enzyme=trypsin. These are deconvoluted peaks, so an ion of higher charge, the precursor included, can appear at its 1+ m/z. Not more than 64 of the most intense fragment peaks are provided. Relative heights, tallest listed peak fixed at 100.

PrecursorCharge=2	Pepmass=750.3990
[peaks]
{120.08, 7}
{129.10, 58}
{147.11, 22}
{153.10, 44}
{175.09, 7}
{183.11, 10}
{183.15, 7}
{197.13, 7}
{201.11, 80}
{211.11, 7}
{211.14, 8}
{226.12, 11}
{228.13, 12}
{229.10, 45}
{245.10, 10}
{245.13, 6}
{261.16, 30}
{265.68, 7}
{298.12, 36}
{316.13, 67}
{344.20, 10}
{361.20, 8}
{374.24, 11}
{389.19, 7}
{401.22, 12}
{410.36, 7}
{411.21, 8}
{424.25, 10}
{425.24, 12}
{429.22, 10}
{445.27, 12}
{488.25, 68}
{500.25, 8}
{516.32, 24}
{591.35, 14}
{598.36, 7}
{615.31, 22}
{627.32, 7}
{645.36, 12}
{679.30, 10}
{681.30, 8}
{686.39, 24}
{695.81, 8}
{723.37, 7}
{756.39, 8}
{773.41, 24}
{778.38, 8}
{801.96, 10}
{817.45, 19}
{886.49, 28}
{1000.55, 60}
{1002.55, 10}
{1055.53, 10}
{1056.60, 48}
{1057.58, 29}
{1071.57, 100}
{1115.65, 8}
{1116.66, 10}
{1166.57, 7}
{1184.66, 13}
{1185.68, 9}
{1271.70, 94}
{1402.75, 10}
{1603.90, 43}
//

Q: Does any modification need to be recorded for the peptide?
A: No.

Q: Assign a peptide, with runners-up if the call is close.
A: PMSIANLQEAALNK
Confidence in the match: very strong

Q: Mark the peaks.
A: 129.10 is y1-H2O, 147.11 is y1, 201.11 is a2, 228.13 is NL internal, 229.10 is b2, 261.16 is y2, 298.12 is b3-H2O, 316.13 is b3, 374.24 is y3, 401.22 is a4, 411.21 is b4-H2O, 429.22 is b4, 445.27 is y4, 500.25 is b5, 516.32 is y5, 645.36 is y6, 756.39 is y7-NH3, 773.41 is y7, 886.49 is y8, 1000.55 is y9, 1055.53 is b10, 1071.57 is y10, 1184.66 is y11, 1271.70 is y12, 1402.75 is y13

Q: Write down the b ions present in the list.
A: b2, b3, b4, b5 and b10.

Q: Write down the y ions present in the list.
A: y1, y2, y3, y4, y5, y6, y7, y8, y9, y10, y11, y12 and y13.

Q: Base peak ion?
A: Identity of m/z 1071.57: y10 - the last 10 residues (ANLQEAALNK), charge 1+.